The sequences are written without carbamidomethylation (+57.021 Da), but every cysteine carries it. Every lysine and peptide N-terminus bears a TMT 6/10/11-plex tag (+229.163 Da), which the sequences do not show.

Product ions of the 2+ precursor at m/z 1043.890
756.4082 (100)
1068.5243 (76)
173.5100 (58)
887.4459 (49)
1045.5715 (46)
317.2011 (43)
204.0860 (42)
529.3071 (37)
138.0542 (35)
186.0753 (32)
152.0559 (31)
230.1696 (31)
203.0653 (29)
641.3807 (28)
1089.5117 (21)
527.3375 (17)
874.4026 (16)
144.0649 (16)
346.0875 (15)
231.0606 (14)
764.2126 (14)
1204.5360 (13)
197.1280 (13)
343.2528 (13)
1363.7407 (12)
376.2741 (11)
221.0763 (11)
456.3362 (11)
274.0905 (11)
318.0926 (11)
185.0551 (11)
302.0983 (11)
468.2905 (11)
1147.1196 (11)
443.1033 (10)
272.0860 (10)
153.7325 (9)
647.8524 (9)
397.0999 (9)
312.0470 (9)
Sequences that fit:
* SPLNDMSDDDDDDDSSD	99%
Modifications: only the fixed ones | Calculated mass: 2085.7643 Da | Bond coverage: 8 of 16 | Order not shown by the fragments: P2-L3, S7-D8, D10-S15, S16-D17
Assigned peaks:
  756.4082 b5
  887.4459 b6
  317.2011 b1
  230.1696 whole tag
  203.0653 y2-H2O
  641.3807 b4
  1089.5117 b8
  527.3375 b3
  346.0875 internal-DDD
  1204.5360 b9
  221.0763 y2
  318.0926 internal-SDD

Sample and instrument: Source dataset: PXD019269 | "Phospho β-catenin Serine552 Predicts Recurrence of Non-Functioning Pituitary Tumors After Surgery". Organism: Homo sapiens. Experimental condition: material: pituitary tumour tissue; clinical group: non-functioning pituitary tumour; extract: TiO2 phosphopeptide enrichment; tmt channels: non-invasive/non-recurrent (126), invasive (127, 129), recurrent (130); fraction: bRPLC fraction 4. Cleaved with trypsin. Mass spectrometer: LTQ Orbitrap. Fragmentation method: HCD.